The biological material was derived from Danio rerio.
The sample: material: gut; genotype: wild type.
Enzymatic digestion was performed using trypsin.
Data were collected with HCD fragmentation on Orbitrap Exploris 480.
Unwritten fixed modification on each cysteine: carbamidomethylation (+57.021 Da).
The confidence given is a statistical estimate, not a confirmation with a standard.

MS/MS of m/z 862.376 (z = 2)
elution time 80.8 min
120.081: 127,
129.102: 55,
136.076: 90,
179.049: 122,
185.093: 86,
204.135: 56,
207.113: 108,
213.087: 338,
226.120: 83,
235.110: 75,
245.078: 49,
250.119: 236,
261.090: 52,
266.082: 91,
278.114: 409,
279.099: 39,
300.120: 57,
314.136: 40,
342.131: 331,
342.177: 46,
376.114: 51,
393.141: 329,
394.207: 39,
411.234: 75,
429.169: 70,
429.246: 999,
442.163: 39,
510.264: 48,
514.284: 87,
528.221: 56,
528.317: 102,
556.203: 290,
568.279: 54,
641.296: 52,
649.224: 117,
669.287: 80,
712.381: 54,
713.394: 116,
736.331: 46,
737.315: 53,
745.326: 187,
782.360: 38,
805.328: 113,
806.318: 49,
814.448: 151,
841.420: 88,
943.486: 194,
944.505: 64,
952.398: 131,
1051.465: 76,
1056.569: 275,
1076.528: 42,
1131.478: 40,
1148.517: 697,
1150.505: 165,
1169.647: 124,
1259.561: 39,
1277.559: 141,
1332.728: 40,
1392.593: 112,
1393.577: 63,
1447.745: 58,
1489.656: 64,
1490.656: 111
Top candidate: FSPDEPVFRPDGNSC
Chance of being right: 99%
Could also be: none close
Molecular formula: C74H106N20O26S
Monoisotopic mass: 1722.7308 Da
Share of listed intensity explained: 33%
Cleavages seen: 10 of 14
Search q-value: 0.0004
Taxon: Danio rerio
Observed mass: 1722.737 Da
Peptide ends: one end was not made by the enzyme
Order not fixed by the main ion series: F1-S2, P10-N13
Peak annotations:
120.081,F immonium
179.049,y1
207.113,a2
235.110,b2
266.082,y2
300.120,internal SPD
342.131,internal PDE
649.224,y6
712.381,internal PVFRPD
745.326,y13++
805.328,y7
952.398,y8
1051.465,y9
1148.517,y10
1259.561,y11-H2O
1277.559,y11
1392.593,y12
1489.656,y13
1490.656,y13 13C